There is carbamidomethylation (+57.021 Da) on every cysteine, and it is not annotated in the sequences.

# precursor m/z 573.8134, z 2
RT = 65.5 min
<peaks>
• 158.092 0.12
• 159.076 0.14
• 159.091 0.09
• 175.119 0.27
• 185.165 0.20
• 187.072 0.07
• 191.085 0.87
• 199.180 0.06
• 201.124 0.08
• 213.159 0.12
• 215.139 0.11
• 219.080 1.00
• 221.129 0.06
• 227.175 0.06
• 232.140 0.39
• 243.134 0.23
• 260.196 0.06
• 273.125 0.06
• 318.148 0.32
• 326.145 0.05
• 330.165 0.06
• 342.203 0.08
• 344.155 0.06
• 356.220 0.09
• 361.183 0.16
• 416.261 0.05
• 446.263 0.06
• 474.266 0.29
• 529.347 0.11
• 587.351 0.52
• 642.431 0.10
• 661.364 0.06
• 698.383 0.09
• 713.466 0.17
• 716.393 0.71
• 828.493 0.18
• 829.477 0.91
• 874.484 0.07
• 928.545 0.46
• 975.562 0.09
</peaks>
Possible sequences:
- SMVLEILEGR: very high, 99%
Modified residues: none; Molecular formula: C49H87N13O16S; Error: +0.7 ppm; Bonds covered: 8 of 9; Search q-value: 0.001
Explained peaks: 175.119 (y1), 232.140 (y2), 361.183 (y3), 474.266 (y4), 587.351 (y5), 716.393 (y6), 829.477 (y7), 928.545 (y8), 219.080 (b2), 318.148 (b3), 158.092 (y1-NH3), 344.155 (y3-NH3), 698.383 (y6-H2O), 191.085 (a2), 159.076 (int EG-CO), 185.165 (int VL-CO), 187.072 (int EG), 199.180 (int IL-CO), 213.159 (int VL), 215.139 (int LE-CO), 227.175 (int IL), 243.134 (int LE), 342.203 (int VLE), 356.220 (int LEI)

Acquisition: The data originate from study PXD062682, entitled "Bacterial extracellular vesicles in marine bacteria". Survey of bacterial extracellular vesicles (BEVs) in surface waters along a South Pacific Ocean transect, comparing BEV protein cargo with the cellular metaproteome across oceanic provinces (upwelling, transition, gyre, western region). Sample conditions: organism: marine metagenome; setting: surface seawater, about 6 m depth, South Pacific Ocean. Cleaved with trypsin. Setup: Q Exactive HF, HCD.